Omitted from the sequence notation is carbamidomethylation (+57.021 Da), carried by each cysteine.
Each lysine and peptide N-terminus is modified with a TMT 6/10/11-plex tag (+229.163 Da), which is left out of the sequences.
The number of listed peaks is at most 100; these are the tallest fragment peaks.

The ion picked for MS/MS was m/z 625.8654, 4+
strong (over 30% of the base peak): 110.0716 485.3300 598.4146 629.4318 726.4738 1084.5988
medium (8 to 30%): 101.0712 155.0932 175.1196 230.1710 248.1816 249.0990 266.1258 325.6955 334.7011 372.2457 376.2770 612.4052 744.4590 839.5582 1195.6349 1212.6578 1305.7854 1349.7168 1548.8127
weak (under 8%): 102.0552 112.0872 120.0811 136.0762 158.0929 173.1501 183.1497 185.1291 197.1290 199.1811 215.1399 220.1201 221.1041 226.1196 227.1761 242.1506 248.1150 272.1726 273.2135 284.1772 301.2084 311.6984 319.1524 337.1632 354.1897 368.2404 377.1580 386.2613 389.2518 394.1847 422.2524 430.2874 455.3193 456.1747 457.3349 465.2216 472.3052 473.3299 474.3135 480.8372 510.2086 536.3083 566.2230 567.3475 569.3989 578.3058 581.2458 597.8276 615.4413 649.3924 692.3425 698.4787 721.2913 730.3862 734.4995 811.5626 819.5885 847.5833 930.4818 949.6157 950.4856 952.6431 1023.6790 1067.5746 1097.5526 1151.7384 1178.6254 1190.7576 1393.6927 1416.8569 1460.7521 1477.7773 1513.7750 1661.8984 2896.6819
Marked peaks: 101.0712 = imm(Q), 110.0716 = imm(H), 112.0872 = imm(R-NH3), 158.0929 = y1-NH3, 175.1196 = y1, 185.1291 = internal AL, 199.1811 = internal LL-CO, 226.1196 = internal QP, 227.1761 = internal LL, 230.1710 = intact tag, 242.1506 = internal LQ, 266.1258 = internal QH, 273.2135 = a1, 301.2084 = b1, 337.1632 = internal AQH, 372.2457 = b2, 394.1847 = internal QHQ, 455.3193 = internal PK, 456.1747 = internal PQDD, 457.3349 = a3, 465.2216 = internal AQHQ, 485.3300 = b3, 597.8276 = y8-H2O^2, 598.4146 = b4, 612.4052 = y3-NH3, 629.4318 = y3, 698.4787 = a5, 726.4738 = b5, 730.3862 = y10-H2O^2, 744.4590 = y4, 811.5626 = a6, 839.5582 = b6, 952.6431 = b7, 1023.6790 = b8, 1067.5746 = y7-NH3, 1084.5988 = y7, 1151.7384 = b9, 1195.6349 = y8-NH3, 1212.6578 = y8, 1349.7168 = y9, 1416.8569 = b11, 1460.7521 = y10-NH3, 1477.7773 = y10, 1548.8127 = y11, 1661.8984 = y12
Best candidate: AALLQLLAQHQPQDDPKR (0.99)
Modifications: only the fixed ones
Explained intensity: 74%
Protein match: Cyclin-dependent kinase 13 (CDK13, Q14004)
Residues whose order the peaks leave open: P12-D14, P16-K17

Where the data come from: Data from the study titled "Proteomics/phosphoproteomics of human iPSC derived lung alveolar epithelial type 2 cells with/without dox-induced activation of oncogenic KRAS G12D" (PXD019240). Sample source (organism): Homo sapiens. Experimental condition: strain: iPSC line with NKX2-1 GFP and SFTPC tdTomato reporters; material: iPSC-derived alveolar epithelial type 2 cells; genotype: doxycycline-inducible KRAS G12D in AAVS1; extract: whole proteome; tmt mix: doxycycline vs vehicle. Proteins were proteolysed with trypsin. For these measurements the instrument was Q Exactive HF-X. Fragment peaks have been charge-reduced to 1+ wherever their charge could be determined.